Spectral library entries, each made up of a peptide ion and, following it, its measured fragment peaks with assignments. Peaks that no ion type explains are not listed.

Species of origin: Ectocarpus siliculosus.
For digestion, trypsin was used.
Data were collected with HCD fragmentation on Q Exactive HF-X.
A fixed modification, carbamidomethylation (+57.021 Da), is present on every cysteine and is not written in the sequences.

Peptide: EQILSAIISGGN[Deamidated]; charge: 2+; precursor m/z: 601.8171
84.045;5 (Imm-E-18)
86.097;100 (Imm-L/I)
102.055;7 (a1)
115.051;12 (int(GG))
134.045;45 (y1)
145.062;14 (int(SG))
157.134;8 (int(AI-28))
173.056;9 (y2-18)
185.130;8 (int(AI))
191.067;65 (y2)
199.180;5 (int(IL-28))
201.124;14 (int(LS))
202.083;22 (int(SGG))
227.176;8 (int(IL))
240.098;11 (b2-18)
248.089;26 (y3)
258.109;20 (b2)
272.162;7 (int(LSA))
317.110;7 (y4-18)
335.120;38 (y4)
353.184;22 (b3-18)
371.193;16 (b3)
385.243;12 (int(ILSA))
448.206;14 (y5)
466.265;5 (b4-18)
484.278;6 (b4)
624.333;14 (b6-18)
642.343;23 (b6)
737.412;6 (b7-18)
755.427;16 (b7)
Match confidence: 0.99

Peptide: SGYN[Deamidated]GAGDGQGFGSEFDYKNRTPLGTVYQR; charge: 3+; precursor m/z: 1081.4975
308.124;14 (b3)
423.150;8 (b4)
523.213;13 (a6)
551.208;15 (b6)
652.857;20 (y11^2)
705.243;8 (b8-18)
716.904;11 (y12^2)
723.257;23 (b8)
798.437;75 (y13^2)
855.952;12 (y14^2)
856.451;14 (y14^2+i)
908.321;9 (b10)
929.483;25 (y15^2)
933.517;21 (y8)
994.012;12 (y16^2)
1033.479;22 (y28^3)
1037.524;17 (y17^2)
1066.030;71 (y18^2)
1075.485;34 (precursor-18^3)
1139.574;28 (y19^2)
1159.577;11 (y20-17^2)
1168.086;100 (y20^2)
1223.577;8 (y21-17^2)
1232.113;12 (y21^2)
1252.113;13 (y22-17^2)
1260.603;96 (y22^2)
1318.128;19 (y23^2)
1338.121;11 (y24-17^2)
1346.628;55 (y24^2)
1382.165;25 (y25^2)
1410.654;19 (y26^2)
1459.157;7 (y27-18^2)
1468.166;34 (y27^2)
1647.597;7 (b17)
Match confidence: 0.98

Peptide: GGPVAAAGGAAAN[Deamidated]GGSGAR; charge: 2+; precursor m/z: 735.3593
169.134;44 (int(PV-28))
175.119;11 (y1)
197.128;9 (int(PV))
212.103;32 (b3)
254.152;6 (int(GPV))
257.125;7 (int(AAGG))
268.166;10 (int(PVA))
283.176;44 (a4)
311.172;28 (b4)
325.189;5 (int(GPVA))
339.204;7 (int(PVAA))
354.215;35 (a5)
382.208;40 (b5)
425.255;19 (a6)
435.238;4 (b6-18)
453.246;35 (b6)
504.252;72 (y6)
506.270;9 (b7-18)
581.311;5 (b8)
602.256;4 (y7-17)
619.277;26 (y7)
638.331;4 (b9)
678.345;5 (y17^2)
690.317;24 (y8)
709.368;7 (b10)
761.356;26 (y9)
832.389;14 (y10)
889.410;33 (y11)
946.435;100 (y12)
1017.473;70 (y13)
1088.509;65 (y14)
1159.547;41 (y15)
Match confidence: 0.99